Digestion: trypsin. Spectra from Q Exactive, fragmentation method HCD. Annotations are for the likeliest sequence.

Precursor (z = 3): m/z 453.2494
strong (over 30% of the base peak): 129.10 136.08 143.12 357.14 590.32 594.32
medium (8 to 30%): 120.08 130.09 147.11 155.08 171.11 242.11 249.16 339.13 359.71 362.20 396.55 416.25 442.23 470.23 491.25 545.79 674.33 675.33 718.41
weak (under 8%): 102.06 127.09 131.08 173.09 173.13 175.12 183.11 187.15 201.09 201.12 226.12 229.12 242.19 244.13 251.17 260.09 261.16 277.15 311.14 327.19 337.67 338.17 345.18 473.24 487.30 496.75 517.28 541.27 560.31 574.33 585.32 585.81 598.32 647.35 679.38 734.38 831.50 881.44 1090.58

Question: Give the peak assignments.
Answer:
immonium E	102.06
int(PG-CO)	127.09
y1-H2O	129.10
y1-NH3	130.09
y2²⁺	131.08
a2	143.12
y1	147.11
int(PG)	155.08
b2	171.11
y3-NH3²⁺	173.09
int(DI-CO)	201.12
int(DI)	229.12
int(PGS)	242.11
int(IK)	242.19
y2-NH3	244.13
int(GSD)	260.09
y2	261.16
y3-NH3	345.18
int(PGSD)	357.14
y6²⁺	359.71
y3	362.20
y11³⁺	396.55
y7²⁺	416.25
int(PGSDI)	470.23
y4-H2O	473.24
y4	491.25
y9²⁺	517.28
y10²⁺	545.79
y11-H2O²⁺	585.32
y11-NH3²⁺	585.81
y5	590.32
y11²⁺	594.32
precursor²⁺	679.38
y6	718.41
y7	831.50
y10	1090.58

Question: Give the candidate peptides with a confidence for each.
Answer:
1. GIPGSDIKVETNK | 0.99
Apparently also in the isolation window: YLAEFSSGAERK (3+), giving b2 277.15, y5 560.31, y6 647.35, y7 734.38, y8 881.44